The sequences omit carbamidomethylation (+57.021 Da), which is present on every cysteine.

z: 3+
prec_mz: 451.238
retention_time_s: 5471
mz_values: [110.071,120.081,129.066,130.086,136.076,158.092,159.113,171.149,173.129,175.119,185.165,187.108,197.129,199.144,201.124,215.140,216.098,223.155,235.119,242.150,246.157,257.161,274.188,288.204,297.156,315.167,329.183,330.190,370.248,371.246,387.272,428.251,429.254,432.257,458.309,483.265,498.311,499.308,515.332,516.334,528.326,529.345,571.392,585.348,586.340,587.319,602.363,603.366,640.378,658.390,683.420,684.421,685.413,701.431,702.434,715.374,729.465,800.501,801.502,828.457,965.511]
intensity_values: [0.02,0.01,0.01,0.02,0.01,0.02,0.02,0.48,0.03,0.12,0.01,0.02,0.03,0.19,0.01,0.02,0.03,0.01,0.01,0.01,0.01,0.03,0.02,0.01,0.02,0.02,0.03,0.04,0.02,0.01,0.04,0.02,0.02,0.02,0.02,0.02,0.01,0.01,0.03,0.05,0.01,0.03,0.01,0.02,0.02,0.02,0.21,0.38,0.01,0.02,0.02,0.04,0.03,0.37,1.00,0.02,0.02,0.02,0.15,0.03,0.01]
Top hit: TTSPHLQSPVER (highly likely)
Chemical formula: C57H94N18O20
Monoisotopic mass: 1350.6892 Da
Matched intensity: 7%
Source protein: Dihydrofolate synthase/folylpolyglutamate synthase (folC, I6Y0R5)
Position in protein: 96-107
Protein's organism: Mycobacterium tuberculosis
Order not shown by the fragments: T1-P4, S8-E11
Fragment annotation:
- 110.071: H immonium
- 158.092: y1-NH3
- 175.119: y1
- 483.265: y8²⁺
- 587.319: y5
- 715.374: y6
- 828.457: y7
- 965.511: y8
Probably mixed in: VVVSQLVR (2+, m/z 450.29): b2 199.144, y2 274.188, y3 387.272, y4 515.332, y5 602.363, y6 701.431, y7 800.501

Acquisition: The sample material stems from Mycobacterium tuberculosis H37Rv. Cleavage enzyme: trypsin. The mass spectrometer was Orbitrap Eclipse.